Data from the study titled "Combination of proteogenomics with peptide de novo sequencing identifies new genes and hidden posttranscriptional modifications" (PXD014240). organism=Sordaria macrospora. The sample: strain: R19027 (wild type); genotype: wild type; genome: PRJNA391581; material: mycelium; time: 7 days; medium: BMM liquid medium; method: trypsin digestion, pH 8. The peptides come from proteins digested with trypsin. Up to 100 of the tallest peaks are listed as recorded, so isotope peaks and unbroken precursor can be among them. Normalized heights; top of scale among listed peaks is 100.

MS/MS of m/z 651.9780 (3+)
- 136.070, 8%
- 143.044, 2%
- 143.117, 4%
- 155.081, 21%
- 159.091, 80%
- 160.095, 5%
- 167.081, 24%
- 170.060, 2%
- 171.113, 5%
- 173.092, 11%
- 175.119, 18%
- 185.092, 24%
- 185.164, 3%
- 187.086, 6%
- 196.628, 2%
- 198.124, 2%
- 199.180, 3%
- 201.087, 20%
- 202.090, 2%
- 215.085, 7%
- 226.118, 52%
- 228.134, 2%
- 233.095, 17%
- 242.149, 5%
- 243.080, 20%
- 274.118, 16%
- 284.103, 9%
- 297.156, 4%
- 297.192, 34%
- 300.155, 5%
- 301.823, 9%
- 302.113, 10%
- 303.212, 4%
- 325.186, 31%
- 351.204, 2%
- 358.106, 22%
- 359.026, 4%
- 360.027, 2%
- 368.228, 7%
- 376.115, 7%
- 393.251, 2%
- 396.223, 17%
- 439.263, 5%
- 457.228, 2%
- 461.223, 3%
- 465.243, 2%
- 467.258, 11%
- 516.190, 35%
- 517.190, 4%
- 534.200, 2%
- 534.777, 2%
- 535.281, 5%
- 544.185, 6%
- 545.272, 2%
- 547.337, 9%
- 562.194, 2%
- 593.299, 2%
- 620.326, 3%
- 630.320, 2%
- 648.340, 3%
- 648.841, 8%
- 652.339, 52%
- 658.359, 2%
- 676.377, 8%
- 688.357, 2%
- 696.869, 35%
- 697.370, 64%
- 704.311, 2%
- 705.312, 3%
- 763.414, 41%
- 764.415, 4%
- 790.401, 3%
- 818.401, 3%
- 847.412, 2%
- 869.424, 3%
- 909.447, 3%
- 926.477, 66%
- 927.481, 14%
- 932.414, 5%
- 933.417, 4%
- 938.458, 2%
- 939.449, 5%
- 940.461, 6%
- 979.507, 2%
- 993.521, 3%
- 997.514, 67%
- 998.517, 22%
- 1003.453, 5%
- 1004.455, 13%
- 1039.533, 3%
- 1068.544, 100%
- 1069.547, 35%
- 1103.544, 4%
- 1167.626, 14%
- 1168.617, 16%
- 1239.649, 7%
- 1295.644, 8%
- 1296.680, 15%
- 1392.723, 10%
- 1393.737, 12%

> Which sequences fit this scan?
EMDWPGAVAAYSEMIKR
Est. probability: 0.99

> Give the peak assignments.
y9+ (1068.544), imm(W) (159.091), y8+ (997.514), y7+ (926.477), internal PGA (226.118), y6+ (763.414), y9+ iso1 (1069.547), y13++ (696.869), internal PGAV (325.186), y8+ iso1 (998.517), b3-H2O+ (358.106), internal PG (155.081), b2-H2O+ (243.080), y1+ (175.119), internal PGAVA (396.223), a2+ (233.095), internal DW-CO (274.118), y7+ iso1 (927.481), y10+ (1167.626), y13+ iso1 (1393.737), internal PGAVAA (467.258), internal DW (302.113), y13+ (1392.723), y4+ (547.337), y5+ (676.377), b3+ (376.115), b4-H2O+ (544.185), internal AV (171.113), imm(W) iso1 (160.095), internal AVA (242.149), y6+ iso1 (764.415), internal AV-CO (143.117), y2+ (303.212), y12++ (648.340), y7-NH3+ (909.447), internal GAV (228.134), y9++ (534.777), a4+ (534.200), y5-H2O+ (658.359), b4+ (562.194), y15++ (847.412), y8-H2O+ (979.507), y13-NH3++ (688.357)

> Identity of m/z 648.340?
For m/z 648.340, the assignment is y12++: the last 12 residues (GAVAAYSEMIKR), charge 2+.

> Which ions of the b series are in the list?
b3 and b4.

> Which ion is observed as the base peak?
The peak at m/z 1068.544 is the ion y9+, which here means the last 9 residues (AAYSEMIKR), charge 1+.